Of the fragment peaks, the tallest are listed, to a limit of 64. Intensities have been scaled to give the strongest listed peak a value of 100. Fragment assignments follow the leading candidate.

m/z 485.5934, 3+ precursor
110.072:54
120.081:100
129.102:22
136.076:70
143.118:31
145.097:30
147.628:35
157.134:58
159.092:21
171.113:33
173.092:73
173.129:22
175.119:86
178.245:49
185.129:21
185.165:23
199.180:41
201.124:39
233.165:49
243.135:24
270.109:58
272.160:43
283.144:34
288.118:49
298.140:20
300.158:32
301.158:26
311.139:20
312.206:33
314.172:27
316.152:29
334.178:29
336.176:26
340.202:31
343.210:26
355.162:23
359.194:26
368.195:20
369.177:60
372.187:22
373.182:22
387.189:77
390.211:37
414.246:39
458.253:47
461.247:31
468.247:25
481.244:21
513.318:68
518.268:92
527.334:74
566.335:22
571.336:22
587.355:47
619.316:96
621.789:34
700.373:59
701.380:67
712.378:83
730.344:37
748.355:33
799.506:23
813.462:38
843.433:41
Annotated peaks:
175.119 y1 +R
390.211 y3 +SQ
461.247 y4 +A
518.268 y5 +G
619.316 y6 +T
748.355 y7 +E
171.113 b2 +LG
373.182 y3-NH3
301.158 y6-H2O^2+
730.344 y7-H2O
843.433 y8-H2O
143.118 a2
270.109 internal ETG-H2O
288.118 internal ETG
334.178 internal GIY
481.244 internal GIYF
120.081 imm. F
136.076 imm. Y
First choice: LGIYFLETGASQR 0.99
Modified residues: none | Intensity explained: 34%

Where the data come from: Sample source (organism): Moorella thermoacetica ATCC 39073. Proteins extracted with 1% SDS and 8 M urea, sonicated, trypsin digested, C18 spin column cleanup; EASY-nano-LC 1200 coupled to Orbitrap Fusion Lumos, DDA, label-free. Experimental condition: strain: ATCC 39073. Protein digestion was performed with trypsin. Spectra from Orbitrap Fusion Lumos, fragmentation method HCD.